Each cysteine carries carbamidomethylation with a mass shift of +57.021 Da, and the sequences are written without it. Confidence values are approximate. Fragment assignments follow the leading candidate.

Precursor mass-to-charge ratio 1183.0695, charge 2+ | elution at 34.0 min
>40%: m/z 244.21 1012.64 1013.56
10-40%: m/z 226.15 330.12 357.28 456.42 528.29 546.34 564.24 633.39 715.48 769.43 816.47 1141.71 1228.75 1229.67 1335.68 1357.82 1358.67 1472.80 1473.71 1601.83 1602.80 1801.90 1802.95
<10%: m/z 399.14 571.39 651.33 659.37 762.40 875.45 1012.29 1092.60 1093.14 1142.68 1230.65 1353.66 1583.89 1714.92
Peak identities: 226.15 (y2-H2O or b2-NH3); 244.21 (y2); 330.12 (b3); 357.28 (y3); 399.14 (b4-H2O); 456.42 (y4); 546.34 (b5-H2O); 564.24 (b5); 571.39 (y5); 633.39 (b6-H2O); 651.33 (b6); 715.48 (y7); 816.47 (y8); 875.45 (b8-H2O); 1012.64 (y10); 1013.56 (y10 13C); 1141.71 (y11); 1142.68 (y11 13C); 1228.75 (y12); 1335.68 (b12-H2O); 1353.66 (b12); 1357.82 (y13); 1472.80 (y14); 1473.71 (y14 13C); 1583.89 (y15-H2O); 1601.83 (y15); 1602.80 (y15 13C); 1714.92 (y16); 1801.90 (y17); 1802.95 (y17 13C)
Leading candidate: LESSFSLEDESEPVTGSDVLPK
Confidence in the match: 99%
Modifications: none; Molecular formula: C102H161N23O41; Precursor mass error: +1.0 ppm; Matched intensity: 82%; Bond coverage: 15 of 21; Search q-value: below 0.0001; From protein: Chromosome segregation ATPase-like protein (Nmar_0754, A9A4G1); Residues: 52-73; Species: Nitrosopumilus maritimus; Measured neutral mass: 2364.124 Da

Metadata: Biological source: Nitrosopumilus maritimus SCM1. Mid-exponential cells; proteins extracted by modified bead-beating method, trypsin digested; LC-MS/MS on Dionex nanoLC coupled to Thermo Orbitrap Fusion. Sample details: strain: SCM1; material: whole cells; medium: trace metal clean medium with 1 mM ammonia. Proteolytic enzyme: trypsin. Instrument: Orbitrap Fusion. Fragments were measured at unit resolution, so match them within 0.5 m/z.